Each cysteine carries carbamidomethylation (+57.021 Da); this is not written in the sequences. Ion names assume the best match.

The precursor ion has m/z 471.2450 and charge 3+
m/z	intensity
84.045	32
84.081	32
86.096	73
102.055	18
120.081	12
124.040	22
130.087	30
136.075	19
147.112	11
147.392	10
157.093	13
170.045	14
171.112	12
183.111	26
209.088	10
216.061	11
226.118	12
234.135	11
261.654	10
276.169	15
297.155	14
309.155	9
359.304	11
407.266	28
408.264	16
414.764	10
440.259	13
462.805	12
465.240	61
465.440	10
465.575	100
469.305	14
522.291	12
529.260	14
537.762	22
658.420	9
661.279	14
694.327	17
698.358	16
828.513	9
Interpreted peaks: [(147.11, "y1 +K"), (407.27, "y3 +IF"), (522.29, "y4 +D"), (261.65, "y4(2+)"), (130.09, "y1-17"), (276.17, "y2-18"), (234.14, "b4-17(2+)"), (465.24, "precursor-18(3+)"), (465.58, "precursor-17(3+)"), (84.05, "imm. E-18"), (84.08, "imm. K-17"), (86.10, "imm. L/I"), (102.06, "imm. E"), (120.08, "imm. F"), (136.08, "imm. Y")]
Matches:
1. QLNKGGEYDIFK - 90%
Mods: none; Theoretical neutral mass: 1410.7143 Da; Precursor error: -0.8 ppm; Bond coverage: 3 of 11; Organism: Equus caballus; Measured neutral mass: 1410.713 Da; Order not shown by the fragments: Q1-Y8, I10-F11

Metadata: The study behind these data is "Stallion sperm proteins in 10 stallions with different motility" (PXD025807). The sample is from Equus caballus. Recorded for this sample: material: spermatozoa; method: reversed-phase UHPLC, positive ESI, Q-TOF, auto MS/MS, label-free. The proteins underwent trypsin digestion. Fragmentation mode: CID.